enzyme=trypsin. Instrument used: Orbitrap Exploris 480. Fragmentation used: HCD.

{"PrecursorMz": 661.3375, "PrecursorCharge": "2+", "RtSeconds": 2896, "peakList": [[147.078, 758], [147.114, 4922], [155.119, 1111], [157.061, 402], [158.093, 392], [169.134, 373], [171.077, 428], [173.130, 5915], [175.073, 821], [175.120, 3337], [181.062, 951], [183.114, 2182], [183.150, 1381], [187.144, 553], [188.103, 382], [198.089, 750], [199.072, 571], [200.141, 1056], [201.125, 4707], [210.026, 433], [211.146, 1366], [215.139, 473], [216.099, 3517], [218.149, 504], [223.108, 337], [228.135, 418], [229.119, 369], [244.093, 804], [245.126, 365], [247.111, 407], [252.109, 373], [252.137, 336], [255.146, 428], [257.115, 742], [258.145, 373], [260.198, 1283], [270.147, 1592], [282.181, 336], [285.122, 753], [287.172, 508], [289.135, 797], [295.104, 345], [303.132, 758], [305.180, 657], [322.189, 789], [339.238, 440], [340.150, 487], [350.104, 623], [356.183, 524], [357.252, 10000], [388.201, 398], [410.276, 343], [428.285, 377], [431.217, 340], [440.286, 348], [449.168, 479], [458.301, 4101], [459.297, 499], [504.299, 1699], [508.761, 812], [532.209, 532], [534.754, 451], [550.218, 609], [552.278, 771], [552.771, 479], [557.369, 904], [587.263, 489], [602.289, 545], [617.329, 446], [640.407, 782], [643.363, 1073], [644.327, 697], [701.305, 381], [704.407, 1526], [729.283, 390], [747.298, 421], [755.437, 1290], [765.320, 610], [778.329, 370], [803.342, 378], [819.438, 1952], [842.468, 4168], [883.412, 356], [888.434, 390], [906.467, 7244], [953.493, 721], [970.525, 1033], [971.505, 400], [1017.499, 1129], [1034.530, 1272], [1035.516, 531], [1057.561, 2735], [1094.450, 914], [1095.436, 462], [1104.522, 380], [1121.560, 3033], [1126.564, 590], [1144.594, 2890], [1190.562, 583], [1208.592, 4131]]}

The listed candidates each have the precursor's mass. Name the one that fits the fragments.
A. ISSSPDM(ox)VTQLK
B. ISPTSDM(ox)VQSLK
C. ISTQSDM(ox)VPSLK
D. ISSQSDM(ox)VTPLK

Result: D, ISSQSDM(ox)VTPLK.

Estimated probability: 0.90
Labelled peaks: 147.114 = y_1, 260.198 = y_2, 357.252 = y_3, 458.301 = y_4, 557.369 = y_5, 704.407 = y_6, 819.438 = y_7, 906.467 = y_8, 1034.530 = y_9, 1121.560 = y_10, 1208.592 = y_11, 201.125 = b_2, 765.320 = b_7, 440.286 = y_4-H2O, 640.407 = y_6-CH4SO, 755.437 = y_7-CH4SO, 842.468 = y_8-CH4SO, 970.525 = y_9-CH4SO, 1017.499 = y_9-NH3, 508.761 = y_9-H2O(2+), 1057.561 = y_10-CH4SO, 552.278 = y_10-H2O(2+), 552.771 = y_10-NH3(2+), 1144.594 = y_11-CH4SO, 183.114 = b_2-H2O, 270.147 = b_3-H2O, 747.298 = b_7-H2O, 173.130 = a_2, 147.078 = internal SS-CO, 157.061 = internal SS-H2O, 175.073 = internal SS, 183.150 = internal PL-CO, 188.103 = internal SQ-CO, 198.089 = internal SQ-H2O, 211.146 = internal PL, 216.099 = internal SQ, 247.111 = internal M(ox)V, 285.122 = internal SSQ-H2O, 303.132 = internal SSQ, 350.104 = internal SDM(ox)